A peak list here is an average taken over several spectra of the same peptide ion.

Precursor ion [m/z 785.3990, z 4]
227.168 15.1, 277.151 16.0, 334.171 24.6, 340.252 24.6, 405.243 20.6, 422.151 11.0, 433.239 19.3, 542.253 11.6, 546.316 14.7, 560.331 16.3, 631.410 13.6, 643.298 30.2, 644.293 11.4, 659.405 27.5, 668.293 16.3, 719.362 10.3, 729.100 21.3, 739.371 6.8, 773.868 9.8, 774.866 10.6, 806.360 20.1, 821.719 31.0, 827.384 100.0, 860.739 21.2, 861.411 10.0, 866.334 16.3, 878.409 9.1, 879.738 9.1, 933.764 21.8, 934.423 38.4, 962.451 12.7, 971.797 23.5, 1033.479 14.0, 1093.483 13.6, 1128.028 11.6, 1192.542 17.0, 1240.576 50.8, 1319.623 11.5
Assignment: LILYGVPEEQLQEHQQSLVQYTEEHK
Posterior probability: 90%
Elemental formula: C140H216N36O46
Explained intensity: 61%
Bonds covered: 10 of 25
Residues the ladder does not order: Y4-G5, P7-Q12, E13-L18, E23-K26
Peaks accounted for: 827.384 y20+++, 1240.576 y20++, 934.423 y7, 643.298 y5, 659.405 b6, 334.171 LYG internal, 340.252 b3, 933.764 y23+++, 806.360 y6, 433.239 LYGV internal, 560.331 b5, 277.151 LY internal, 227.168 b2, 1033.479 y8, 631.410 a6, 542.253 y4, 644.293 y5 iso1, 878.409 y14++

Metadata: Sample organism: Zea mays. Fragmentation method: CID.